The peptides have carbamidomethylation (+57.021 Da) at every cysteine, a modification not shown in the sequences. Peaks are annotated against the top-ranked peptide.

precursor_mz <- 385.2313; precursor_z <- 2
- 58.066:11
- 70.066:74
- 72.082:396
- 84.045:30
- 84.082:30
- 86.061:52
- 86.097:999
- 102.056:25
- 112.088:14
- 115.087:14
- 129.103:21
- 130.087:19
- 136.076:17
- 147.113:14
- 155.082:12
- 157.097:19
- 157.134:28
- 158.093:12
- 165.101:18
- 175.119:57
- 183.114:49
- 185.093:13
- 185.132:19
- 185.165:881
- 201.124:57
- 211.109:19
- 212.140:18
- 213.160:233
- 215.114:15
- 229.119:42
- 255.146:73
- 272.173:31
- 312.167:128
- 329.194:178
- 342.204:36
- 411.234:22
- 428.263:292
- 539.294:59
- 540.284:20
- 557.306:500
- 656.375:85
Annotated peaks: y1 (175.12); y2 (272.17); y3 (329.19); y4 (428.26); y5 (557.31); y6 (656.38); b2 (213.16); b3 (342.20); y1-NH3 (158.09); y2-NH3 (255.15); y3-NH3 (312.17); y4-NH3 (411.23); y5-H2O (539.29); y5-NH3 (540.28); a2 (185.17); int VG-CO (129.10); int GP (155.08); int VG (157.10); int VE-CO (201.12); int VE-H2O (211.11); int VE (229.12); immonium P (70.07); immonium V (72.08); immonium E-H2O (84.05); immonium L/I (86.10); immonium E (102.06); immonium R-NH3 (112.09)
Possible identities:
1) LVEVGPR (confidence 0.99)
Chemical formula: C34H60N10O10; Calculated mass: 768.4494 Da; Precursor mass error: -1.7 ppm; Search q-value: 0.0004; Source protein: hydroxymethylglutaryl-CoA lyase (FG00638.1, I1RAV0); Organism: Gibberella zeae

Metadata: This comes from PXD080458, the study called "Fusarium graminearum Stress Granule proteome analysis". The sample derives from Fusarium graminearum. Experimental condition: extract: stress granule-enriched fraction. Cleaved with trypsin. Instrument = Q Exactive.